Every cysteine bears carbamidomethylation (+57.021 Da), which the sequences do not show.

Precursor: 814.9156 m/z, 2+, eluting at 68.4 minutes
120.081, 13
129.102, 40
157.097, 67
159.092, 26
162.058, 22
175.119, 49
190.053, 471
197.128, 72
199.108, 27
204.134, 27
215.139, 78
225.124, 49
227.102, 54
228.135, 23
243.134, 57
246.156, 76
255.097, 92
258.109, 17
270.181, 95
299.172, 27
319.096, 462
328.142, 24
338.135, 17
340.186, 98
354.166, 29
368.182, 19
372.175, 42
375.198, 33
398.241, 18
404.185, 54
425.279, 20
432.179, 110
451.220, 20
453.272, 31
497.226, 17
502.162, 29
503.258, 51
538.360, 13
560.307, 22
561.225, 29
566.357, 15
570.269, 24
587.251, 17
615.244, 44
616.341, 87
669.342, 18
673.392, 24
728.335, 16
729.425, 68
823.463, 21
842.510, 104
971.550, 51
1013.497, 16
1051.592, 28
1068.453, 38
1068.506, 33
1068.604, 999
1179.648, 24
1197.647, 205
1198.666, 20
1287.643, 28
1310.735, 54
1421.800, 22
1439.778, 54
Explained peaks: y1 +R = 175.119, y2 +A = 246.156, y3 +E = 375.198, y4 +Q = 503.258, y5 +L = 616.341, y6 +L = 729.425, y7 +L = 842.510, y8 +E = 971.550, y9 +P = 1068.604, y10 +E = 1197.647, y11 +L = 1310.735, y12 +E = 1439.778, b1 +[Acetyl]-M[Oxidation] = 190.053, b2 +E = 319.096, b3 +L = 432.179, b4 +E = 561.225, b2-CH4SO = 255.097, b3-CH4SO = 368.182, b4-CH4SO = 497.226, a1 = 162.058, a3 = 404.185, int. EP-CO = 199.108, int. EL-CO = 215.139, int. EL-H2O = 225.124, int. EP = 227.102, int. EL = 243.134, int. QE = 258.109, int. LEP = 340.186, int. ELE-H2O = 354.166, int. ELE = 372.175, int. PELL = 453.272, int. PELLL = 566.357
Likeliest peptide: [Acetyl]-M[Oxidation]ELEPELLLQEAR
ID confidence: 99%
Modifications: acetylation on the N-terminus and oxidation on M1
Calculated mass: 1627.8127 Da
Mass error: +2.4 ppm
Share of listed intensity explained: 80%
Organism: Homo sapiens

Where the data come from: The sample originates from Homo sapiens. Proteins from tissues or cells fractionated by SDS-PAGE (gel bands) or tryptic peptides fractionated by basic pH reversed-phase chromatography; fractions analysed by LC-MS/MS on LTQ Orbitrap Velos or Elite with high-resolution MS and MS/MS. MS/MS fragmentation: HCD.